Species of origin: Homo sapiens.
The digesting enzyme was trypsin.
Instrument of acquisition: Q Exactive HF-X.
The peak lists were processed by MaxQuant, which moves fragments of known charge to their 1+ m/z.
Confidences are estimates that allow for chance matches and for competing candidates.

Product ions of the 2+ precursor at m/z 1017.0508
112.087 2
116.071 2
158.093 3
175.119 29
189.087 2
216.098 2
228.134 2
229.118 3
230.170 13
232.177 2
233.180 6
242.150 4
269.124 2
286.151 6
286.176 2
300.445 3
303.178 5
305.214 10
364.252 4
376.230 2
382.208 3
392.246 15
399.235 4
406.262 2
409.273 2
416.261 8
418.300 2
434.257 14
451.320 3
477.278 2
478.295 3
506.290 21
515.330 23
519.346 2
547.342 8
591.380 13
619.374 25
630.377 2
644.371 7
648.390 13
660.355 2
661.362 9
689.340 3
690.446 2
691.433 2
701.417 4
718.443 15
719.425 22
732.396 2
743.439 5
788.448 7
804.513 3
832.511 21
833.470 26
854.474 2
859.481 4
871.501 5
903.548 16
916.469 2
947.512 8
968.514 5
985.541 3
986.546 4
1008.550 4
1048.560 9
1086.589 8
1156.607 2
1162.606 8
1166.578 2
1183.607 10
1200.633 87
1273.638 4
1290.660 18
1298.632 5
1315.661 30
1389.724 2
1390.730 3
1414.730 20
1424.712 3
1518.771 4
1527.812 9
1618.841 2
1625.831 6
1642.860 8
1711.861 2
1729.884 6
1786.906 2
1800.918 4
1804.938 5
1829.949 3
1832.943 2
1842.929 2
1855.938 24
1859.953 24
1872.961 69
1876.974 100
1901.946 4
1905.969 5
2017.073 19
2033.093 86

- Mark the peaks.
    175.119 y1
  303.178 y2
  416.261 y3
  515.330 y4
  644.371 y5
  743.439 y6
  871.501 y7
  985.541 y8
  1086.589 y9
  1200.633 y10
  1315.661 y11
  1414.730 y12
  1527.812 y13
  392.246 b1
  506.290 b2
  619.374 b3
  718.443 b4
  833.470 b5
  947.512 b6
  1048.560 b7
  1162.606 b8
  1290.660 b9
  1389.724 b10
  1518.771 b11
  158.093 y1-NH3
  286.151 y2-NH3
  399.235 y3-NH3
  854.474 y7-NH3
  968.514 y8-NH3
  1183.607 y10-NH3
  1298.632 y11-NH3
  701.417 b4-NH3
  1273.638 b9-NH3
  364.252 a1
  478.295 a2
  591.380 a3
  690.446 a4
  2033.093 precursor
  216.098 internal NT
  228.134 internal NL
  229.118 internal VE
  242.150 internal LQ
  112.087 imm(R-NH3)
  305.214 intact tag
  986.546 y8 13C
  1390.730 b10 13C

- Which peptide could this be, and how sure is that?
  [TMTpro]-SNLVDNTNQVEVLQR
ID confidence: near certain, 99%